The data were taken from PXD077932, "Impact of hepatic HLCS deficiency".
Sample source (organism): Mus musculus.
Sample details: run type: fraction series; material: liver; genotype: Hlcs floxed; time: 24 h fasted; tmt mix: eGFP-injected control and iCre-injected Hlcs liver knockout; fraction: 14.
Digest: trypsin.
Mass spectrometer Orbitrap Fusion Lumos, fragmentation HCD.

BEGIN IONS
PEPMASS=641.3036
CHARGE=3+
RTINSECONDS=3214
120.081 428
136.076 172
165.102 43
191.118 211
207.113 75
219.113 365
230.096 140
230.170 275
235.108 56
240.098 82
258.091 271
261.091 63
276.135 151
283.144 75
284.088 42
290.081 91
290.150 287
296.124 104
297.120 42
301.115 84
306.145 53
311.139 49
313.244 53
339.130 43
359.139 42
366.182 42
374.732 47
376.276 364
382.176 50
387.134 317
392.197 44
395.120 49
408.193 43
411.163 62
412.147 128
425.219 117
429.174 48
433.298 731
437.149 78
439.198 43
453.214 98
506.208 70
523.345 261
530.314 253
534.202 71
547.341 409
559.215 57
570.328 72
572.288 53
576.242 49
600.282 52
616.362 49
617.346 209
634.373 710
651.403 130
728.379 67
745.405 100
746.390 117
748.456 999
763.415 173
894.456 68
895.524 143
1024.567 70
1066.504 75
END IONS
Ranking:
#1 FAAYFQQGDMESNGK(tmt) 99%
PTMs: a TMT 6/10/11-plex tag on K15 | Chemical formula: C82[13C]4H125N20[15N]O27S | Calculated monoisotopic mass: 1920.8879 Da | Share of listed intensity explained: 62% | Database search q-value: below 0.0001 | Protein match: Glucose-6-phosphate isomerase (Gpi, P06745) | Location: 348-362
Interpreted peaks:
  433.298 y_2
  634.373 y_4
  120.081 Imm-F
  547.341 y_3
  219.113 b_2
  376.276 y_1
  290.150 b_3
  230.170 whole tag
  530.314 y_3-17
  191.118 a_2
  617.346 y_4-17
  763.415 y_5
  136.076 Imm-Y
  276.135 int FQ
  425.219 a_4
  746.390 y_5-17
  745.405 y_5-18
  453.214 b_4
  301.115 int QGD
  207.113 int AY-28
  1066.504 y_8
  283.144 int YF-28
  894.456 y_6
  261.091 int ME
  235.108 int AY
  306.145 int AAY
  572.288 a_5
  600.282 b_5
  382.176 int AYF
  616.362 y_4-18
  311.139 int YF
  429.174 int QQGD
  439.198 int YFQ